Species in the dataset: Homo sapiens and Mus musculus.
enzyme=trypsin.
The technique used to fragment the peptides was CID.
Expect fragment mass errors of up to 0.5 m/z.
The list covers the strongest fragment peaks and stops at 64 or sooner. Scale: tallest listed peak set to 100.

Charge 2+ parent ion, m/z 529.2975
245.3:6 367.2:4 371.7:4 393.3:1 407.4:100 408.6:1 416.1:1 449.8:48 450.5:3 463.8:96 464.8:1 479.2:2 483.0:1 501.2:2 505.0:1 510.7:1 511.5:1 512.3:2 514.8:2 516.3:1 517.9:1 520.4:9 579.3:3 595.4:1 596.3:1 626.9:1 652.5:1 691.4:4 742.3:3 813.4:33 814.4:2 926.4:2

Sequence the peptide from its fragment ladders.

The precursor, m/z 529.2975 with charge state 2+, has neutral mass 1056.580 Da.

y-ion ladder, read starting at the C-terminus, from H2O plus a proton (19.018):
y2 245.3: +226.3 = maybe E + P, or L/I + L/I; order not shown
y4 479.2: +233.9 = maybe A + Y, or F + S, or H + P, or M(+15.99) + S; order not shown
y6 691.4: +212.2 = maybe D + P, or L/I + V; order not shown
End of the y ladder to MH+: 366.2 = H with the terminal +229.16

Reading from the N-terminal end, the b series starts at a proton (1.007):
b1 367.2: +366.2 = H with the terminal +229.16
b3 579.3: +212.1 = maybe D + P, or L/I + V; order not shown
b4 742.3: +163.0 = Y
b5 813.4: +71.1 = A
b6 926.4: +113.0 = L/I
Difference between MH+ less water and the last b ion: 113.2 = L/I

Together the steps give [+229.1629]-H[212.1]YALL, with each open stretch written as its mass. Mass does not tell L from I, so L stands for either.

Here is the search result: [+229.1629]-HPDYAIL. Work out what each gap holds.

PD weighs 212.080, for the gap of 212.1.
Peptide mass: 1056.581 Da (calculated).

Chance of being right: 0.98
Annotated peaks: 407.4 -> b5^2+ | 463.8 -> b6^2+ | 813.4 -> b5 | 520.4 -> parent-H2O^2+ | 245.3 -> y2 | 371.7 -> b4^2+ | 691.4 -> y6 | 367.2 -> b1 | 579.3 -> b3 | 742.3 -> b4 | 814.4 -> b5 isotope | 926.4 -> b6 | 479.2 -> y4